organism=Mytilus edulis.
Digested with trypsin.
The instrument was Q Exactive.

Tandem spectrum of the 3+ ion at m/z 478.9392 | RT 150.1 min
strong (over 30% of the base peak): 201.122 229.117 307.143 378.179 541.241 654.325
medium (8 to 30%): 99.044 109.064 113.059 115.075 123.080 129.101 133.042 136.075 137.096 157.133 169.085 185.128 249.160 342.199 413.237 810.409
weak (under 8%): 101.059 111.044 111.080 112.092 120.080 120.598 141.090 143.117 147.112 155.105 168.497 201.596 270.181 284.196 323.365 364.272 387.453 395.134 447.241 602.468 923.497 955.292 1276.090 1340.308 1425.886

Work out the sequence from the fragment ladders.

The 3+ precursor ion, m/z 478.9392, has neutral mass 1433.796 Da.

y ladder (C-terminus first), start = water + proton (19.018):
y1 147.112: +128.094 = K
y2 307.143: +160.031 = C(+57.02)
y3 378.179: +71.036 = A
y4 541.241: +163.062 = Y
y5 654.325: +113.084 = L/I
y? 810.409: +156.084 = possibly R, or G + V (order not shown)
y? 923.497: +113.088 = L/I
MH+ - last y ion: 511.31 = an open gap

The b ladder begins at 1.007 (a proton) and is read from the N-terminus:
b2 229.117: +228.110 = possibly D + L/I, or E + V, or M + P (order not shown)
b3 342.199: +113.082 = L/I
b4 413.237: +71.038 = A

Given the precursor mass, the b ion at 413.237 and the y ion at 923.497 break bonds that are 99.08 apart: V

Partial sequence: [228.110]LAVL[156.084]LYAC[Carbamidomethyl]K. Any L could be I.

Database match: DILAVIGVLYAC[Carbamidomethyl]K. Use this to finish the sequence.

Gap 228.110 -> DI (228.111)
Gap 156.084 -> GV (156.090)
Total: 1433.795 Da calculated, 1433.796 Da from the precursor.

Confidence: 0.99
Ion assignments:
129.101 → y1-H2O
133.042 → imm C(cam)
136.075 → imm Y
147.112 → y1
157.133 → int(LA-CO)
185.128 → int(LA)
201.122 → a2
229.117 → b2
270.181 → int(VIG)
284.196 → int(LAV)
307.143 → y2
342.199 → b3
378.179 → y3
395.134 → int(YAC[Carbamidomethyl])
413.237 → b4
541.241 → y4
654.325 → y5
810.409 → y7
923.497 → y8